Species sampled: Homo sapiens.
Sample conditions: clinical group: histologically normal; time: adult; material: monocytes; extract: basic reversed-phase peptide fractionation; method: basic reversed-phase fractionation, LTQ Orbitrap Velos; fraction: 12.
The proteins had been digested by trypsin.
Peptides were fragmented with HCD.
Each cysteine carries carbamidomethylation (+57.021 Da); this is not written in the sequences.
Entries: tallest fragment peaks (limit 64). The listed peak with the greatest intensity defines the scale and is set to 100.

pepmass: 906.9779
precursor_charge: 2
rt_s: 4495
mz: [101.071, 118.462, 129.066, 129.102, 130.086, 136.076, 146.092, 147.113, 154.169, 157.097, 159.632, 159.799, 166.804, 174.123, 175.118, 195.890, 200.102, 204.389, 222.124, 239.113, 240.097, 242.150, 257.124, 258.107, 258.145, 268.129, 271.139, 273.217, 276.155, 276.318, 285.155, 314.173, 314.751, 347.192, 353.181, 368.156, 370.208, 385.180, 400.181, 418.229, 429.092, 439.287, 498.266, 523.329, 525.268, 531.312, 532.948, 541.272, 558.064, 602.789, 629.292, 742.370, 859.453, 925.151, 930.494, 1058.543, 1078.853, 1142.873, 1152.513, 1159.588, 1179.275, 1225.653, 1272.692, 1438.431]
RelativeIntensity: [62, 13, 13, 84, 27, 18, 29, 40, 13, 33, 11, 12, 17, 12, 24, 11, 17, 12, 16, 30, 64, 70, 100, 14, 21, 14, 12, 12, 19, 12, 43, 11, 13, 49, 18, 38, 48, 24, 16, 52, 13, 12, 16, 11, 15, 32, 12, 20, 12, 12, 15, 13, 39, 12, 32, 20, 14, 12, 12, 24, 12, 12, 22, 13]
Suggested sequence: [Carbamyl]-LQQQLTQAAQELAAEK
Confidence in the match: 99%
Modifications: carbamylation on the N-terminus; Mass error: +1.9 ppm; Explained intensity: 48%; Protein match: Early endosome antigen 1 (EEA1, Q15075)
Assigned peaks: y1+ (147.11), y2+ (276.16), y3+ (347.19), y4+ (418.23), y5+ (531.31), y8+ (859.45), y9+ (930.49), y10+ (1058.54), y11+ (1159.59), b1+ (157.10), b2+ (285.16), b4+ (541.27), y1-NH3+ (130.09), y2-H2O+ (258.15), b2-NH3+ (268.13), a1+ (129.10), internal QAA (271.14), internal ELA (314.17), internal QQL (370.21), internal QQQ (385.18), internal AAQE (400.18), internal QQQL (498.27), immonium Q (101.07)